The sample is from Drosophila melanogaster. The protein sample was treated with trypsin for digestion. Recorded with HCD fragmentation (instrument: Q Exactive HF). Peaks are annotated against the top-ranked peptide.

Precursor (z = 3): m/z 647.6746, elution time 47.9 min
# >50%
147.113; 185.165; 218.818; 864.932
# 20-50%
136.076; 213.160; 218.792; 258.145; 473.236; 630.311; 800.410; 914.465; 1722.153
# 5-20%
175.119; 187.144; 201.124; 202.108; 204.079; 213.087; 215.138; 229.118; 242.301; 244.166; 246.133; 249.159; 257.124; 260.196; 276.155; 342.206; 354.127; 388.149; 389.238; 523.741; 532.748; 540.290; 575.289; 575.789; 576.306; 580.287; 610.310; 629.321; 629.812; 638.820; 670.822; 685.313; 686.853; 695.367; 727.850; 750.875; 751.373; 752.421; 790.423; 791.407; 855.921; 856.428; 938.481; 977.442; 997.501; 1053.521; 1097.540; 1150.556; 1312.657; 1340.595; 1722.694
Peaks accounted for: {"y1": 147.113, "y2": 276.155, "y3": 389.238, "y6": 752.421, "y8": 938.481, "y9": 1053.521, "y10": 1150.556, "y10^2": 575.789, "y13^2": 750.875, "y14^2": 800.410, "y15^2": 864.932, "y16^2": 914.465, "b2": 213.160, "b3": 342.206, "b12^2": 638.820, "b13^2": 695.367, "y2-H2O": 258.145, "y14-H2O^2": 791.407, "y15-H2O^2": 855.921, "y15-NH3^2": 856.428, "b12-H2O^2": 629.812, "b12-NH3^2": 630.311, "b13-NH3^2": 686.853, "a2": 185.165, "internal SL": 201.124, "internal PD": 213.087, "internal VE": 229.118, "imm Y": 136.076}
Rank 1: IVEVGRHPDADSLYLEK - firm
Modified residues: none; Elemental formula: C86H137N23O28; Mass error: +0.8 ppm; Intensity explained: 55%; Bond coverage: 13 of 16; Observed mass: 1940.002 Da; Order not shown by the fragments: G5-H7, A10-D11